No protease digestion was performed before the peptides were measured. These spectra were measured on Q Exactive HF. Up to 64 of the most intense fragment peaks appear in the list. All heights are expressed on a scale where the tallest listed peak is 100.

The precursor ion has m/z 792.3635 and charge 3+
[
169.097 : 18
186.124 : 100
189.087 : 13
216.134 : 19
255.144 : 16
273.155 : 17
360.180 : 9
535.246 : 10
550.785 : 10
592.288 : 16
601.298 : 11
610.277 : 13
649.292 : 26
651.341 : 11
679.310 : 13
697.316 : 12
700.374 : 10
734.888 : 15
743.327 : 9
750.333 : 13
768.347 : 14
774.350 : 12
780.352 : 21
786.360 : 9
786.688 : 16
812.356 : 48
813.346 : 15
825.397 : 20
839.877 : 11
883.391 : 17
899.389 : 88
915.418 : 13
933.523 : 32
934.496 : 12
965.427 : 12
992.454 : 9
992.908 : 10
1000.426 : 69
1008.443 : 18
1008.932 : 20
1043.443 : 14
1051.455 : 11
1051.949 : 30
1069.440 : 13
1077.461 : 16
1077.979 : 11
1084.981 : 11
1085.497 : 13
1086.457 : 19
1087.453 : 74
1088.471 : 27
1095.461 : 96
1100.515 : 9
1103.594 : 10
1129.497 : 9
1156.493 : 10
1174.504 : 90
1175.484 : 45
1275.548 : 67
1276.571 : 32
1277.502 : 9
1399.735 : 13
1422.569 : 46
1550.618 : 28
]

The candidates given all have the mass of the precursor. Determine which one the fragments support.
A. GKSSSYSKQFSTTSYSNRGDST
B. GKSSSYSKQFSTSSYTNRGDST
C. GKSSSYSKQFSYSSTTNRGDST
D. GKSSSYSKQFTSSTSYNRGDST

Answer: D
Matched b and y ions by option: 21 for A, 23 for B, 21 for C and 25 for D.

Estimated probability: 99%
Peak labels: y5 (535.246), y6 (649.292), y7 (812.356), y8 (899.389), y9 (1000.426), y10 (1087.453), y11 (1174.504), y12 (1275.548), y13 (1422.569), y14 (1550.618), y15++ (839.877), y16++ (883.391), y18++ (1008.443), y19++ (1051.949), y20++ (1095.461), b2 (186.124), b3 (273.155), b4 (360.180), b6 (610.277), b7 (697.316), b8 (825.397), b10 (1100.515), b10++ (550.785), b11++ (601.298), b20++ (1084.981), y2-H2O (189.087), y10-H2O (1069.440), y11-H2O (1156.493), y19-NH3++ (1043.443), y20-H2O++ (1086.457), b2-NH3 (169.097), b3-H2O (255.144), b6-H2O (592.288), b7-H2O (679.310), parent-H2O+++ (786.360), parent-NH3+++ (786.688), internal-KS (216.134), y7 isotope (813.346), y18++ isotope (1008.932), b20++ isotope (1085.497), y10 isotope (1088.471), y12 isotope (1276.571)